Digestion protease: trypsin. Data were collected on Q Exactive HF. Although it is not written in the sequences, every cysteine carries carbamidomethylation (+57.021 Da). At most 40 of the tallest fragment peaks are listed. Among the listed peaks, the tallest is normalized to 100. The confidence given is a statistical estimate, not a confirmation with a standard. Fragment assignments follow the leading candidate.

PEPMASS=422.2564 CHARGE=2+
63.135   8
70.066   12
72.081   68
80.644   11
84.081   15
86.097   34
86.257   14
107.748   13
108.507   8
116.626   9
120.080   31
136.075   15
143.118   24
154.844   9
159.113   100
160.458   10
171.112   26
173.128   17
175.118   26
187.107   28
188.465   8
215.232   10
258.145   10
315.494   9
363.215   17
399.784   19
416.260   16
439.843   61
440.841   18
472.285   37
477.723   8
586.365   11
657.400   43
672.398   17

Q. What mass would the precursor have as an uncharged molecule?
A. First m/z − 1.00728, then × 2: 842.498 Da.

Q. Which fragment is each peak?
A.
mz,ion
175.12,y1
416.26,y4
586.37,y6
657.40,y7
187.11,b2
258.15,b3
159.11,a2
143.12,internal VA-CO
171.11,internal VA
72.08,imm V
86.10,imm L/I

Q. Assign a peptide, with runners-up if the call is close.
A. SVAGIAGLR
Est. probability: 95%

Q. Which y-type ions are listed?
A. y1, y4, y6 and y7.